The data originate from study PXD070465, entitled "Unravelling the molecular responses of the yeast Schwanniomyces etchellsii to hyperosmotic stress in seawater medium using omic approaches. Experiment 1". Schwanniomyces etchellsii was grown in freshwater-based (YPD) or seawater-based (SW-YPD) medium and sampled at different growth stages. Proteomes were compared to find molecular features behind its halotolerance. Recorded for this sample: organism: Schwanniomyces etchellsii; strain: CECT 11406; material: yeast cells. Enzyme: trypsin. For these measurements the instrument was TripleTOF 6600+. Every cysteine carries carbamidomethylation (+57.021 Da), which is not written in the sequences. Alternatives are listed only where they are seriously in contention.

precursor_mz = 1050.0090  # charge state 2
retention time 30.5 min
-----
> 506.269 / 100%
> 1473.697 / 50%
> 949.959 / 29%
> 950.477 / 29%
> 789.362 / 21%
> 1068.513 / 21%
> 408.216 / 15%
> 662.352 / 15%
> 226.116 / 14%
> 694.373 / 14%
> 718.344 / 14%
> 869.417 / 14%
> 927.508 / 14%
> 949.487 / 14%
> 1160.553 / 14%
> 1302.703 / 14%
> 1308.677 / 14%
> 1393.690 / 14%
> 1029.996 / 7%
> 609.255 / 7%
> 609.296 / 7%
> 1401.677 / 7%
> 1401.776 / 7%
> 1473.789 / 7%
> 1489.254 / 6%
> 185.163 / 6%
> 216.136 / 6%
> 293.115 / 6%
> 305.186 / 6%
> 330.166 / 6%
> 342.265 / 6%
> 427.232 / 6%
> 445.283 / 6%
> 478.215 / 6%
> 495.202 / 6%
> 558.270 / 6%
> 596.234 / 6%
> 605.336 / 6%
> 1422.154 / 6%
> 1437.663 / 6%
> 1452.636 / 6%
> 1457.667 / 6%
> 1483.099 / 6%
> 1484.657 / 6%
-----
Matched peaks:
mz,ion
506.269,y4
1473.697,y12
949.959,y16 2+
789.362,b7
1068.513,y9
662.352,y6
226.116,int. PQ
1160.553,b10
609.296,b6-NH3
605.336,y5
1437.663,b12
Top hit: EAPQSIYELENYGVPFSR (90%)
Modified residues: none
Chemical formula: C95H139N23O31
Precursor mass error: +1.3 ppm
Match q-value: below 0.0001
Observed mass: 2098.003 Da
Order not fixed by the main ion series: E1-A2, P3-I6, E8-L9, N11-Y12, P15-R18